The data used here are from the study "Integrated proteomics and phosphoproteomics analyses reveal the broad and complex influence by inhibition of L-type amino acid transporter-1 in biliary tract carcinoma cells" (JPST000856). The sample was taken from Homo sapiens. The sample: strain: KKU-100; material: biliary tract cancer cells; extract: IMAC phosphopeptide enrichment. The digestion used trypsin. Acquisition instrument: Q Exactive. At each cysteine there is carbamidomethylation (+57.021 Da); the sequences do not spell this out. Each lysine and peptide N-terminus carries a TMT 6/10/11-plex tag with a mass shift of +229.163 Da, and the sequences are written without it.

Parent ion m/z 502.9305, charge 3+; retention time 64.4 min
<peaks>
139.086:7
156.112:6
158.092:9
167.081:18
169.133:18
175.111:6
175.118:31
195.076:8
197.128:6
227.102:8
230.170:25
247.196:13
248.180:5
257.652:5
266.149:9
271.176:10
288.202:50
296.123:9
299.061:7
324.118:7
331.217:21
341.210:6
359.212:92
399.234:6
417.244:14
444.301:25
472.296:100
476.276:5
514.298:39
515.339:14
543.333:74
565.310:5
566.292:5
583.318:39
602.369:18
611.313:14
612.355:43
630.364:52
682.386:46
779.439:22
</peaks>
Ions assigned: y1-NH3 at 158.092, internal PV-CO at 169.133, y1 at 175.118, internal PV at 197.128, internal PE at 227.102, cleaved tag at 230.170, y4^2 at 257.652, y2-NH3 at 271.176, y2 at 288.202, a1 at 331.217, b1 at 359.212, y3-H2O at 399.234, y3 at 417.244, a2 at 444.301, b2 at 472.296, y4 at 514.298, a3 at 515.339, b3 at 543.333, y5-H3PO4 at 583.318, a4 at 602.369, b4-H2O at 612.355, b4 at 630.364, y6-H3PO4 at 682.386, y7-H3PO4 at 779.439
Ranking:
1. ELASPVS[Phospho]PELR [0.99]
Matched intensity: 86%
Source protein: E3 ubiquitin-protein ligase UBR4 (UBR4, Q5T4S7)
Precursor neutral mass: 1505.770 Da
Order taken from the database: P5-S7